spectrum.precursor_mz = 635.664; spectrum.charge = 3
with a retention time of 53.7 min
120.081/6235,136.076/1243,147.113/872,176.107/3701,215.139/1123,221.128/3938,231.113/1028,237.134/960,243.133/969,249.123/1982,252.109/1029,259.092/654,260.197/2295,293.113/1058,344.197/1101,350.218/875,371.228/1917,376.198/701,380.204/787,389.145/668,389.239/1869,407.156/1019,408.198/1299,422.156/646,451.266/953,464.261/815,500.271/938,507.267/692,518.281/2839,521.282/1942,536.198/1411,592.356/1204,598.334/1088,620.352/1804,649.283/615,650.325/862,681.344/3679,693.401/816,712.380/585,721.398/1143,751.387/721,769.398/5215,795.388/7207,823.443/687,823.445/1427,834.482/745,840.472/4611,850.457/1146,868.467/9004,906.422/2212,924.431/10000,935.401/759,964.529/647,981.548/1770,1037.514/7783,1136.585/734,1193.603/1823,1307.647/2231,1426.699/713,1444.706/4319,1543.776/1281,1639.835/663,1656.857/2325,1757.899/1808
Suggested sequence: FTLVHNGVIENYEELK (confidence 99%)
Elemental formula: C87H133N21O27
Share of listed intensity explained: 87%
Backbone bonds with an ion: 15 of 15
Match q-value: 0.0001
Organism: Staphylococcus aureus
Observed mass: 1903.970 Da
Residues the ladder does not order: none
Peak labels:
120.081  imm(F)
136.076  imm(Y)
147.113  y1
215.139  TL internal
221.128  a2
231.113  b2-H2O
237.134  VH internal
243.133  IE internal
249.123  b2
252.109  HN internal
259.092  EE internal
260.197  y2
293.113  YE internal
344.197  b3-H2O
350.218  LVH internal
371.228  y3-H2O
376.198  b7-H2O^2
389.145  ENY-H2O internal
389.239  y3
407.156  ENY internal
408.198  VHNG internal
422.156  YEE internal
451.266  TLVH internal
464.261  LVHN internal
500.271  y4-H2O
518.281  y4
536.198  ENYE internal
598.334  b5
681.344  y5
712.380  b6
751.387  b7-H2O
769.398  b7
795.388  y6
840.472  a8
850.457  b8-H2O
868.467  b8
906.422  y7-H2O
924.431  y7
964.529  b9-NH3
981.548  b9
1037.514  y8
1136.585  y9
1193.603  y10
1307.647  y11
1426.699  y12-H2O
1444.706  y12
1543.776  y13
1639.835  y14-NH3
1656.857  y14
1757.899  y15

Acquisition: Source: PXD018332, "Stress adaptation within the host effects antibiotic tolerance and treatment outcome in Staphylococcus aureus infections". Species sampled: Staphylococcus aureus. Experimental condition: extract: insoluble protein fraction, trypsin digest. Proteins were proteolysed with trypsin. Spectra were acquired on Q Exactive.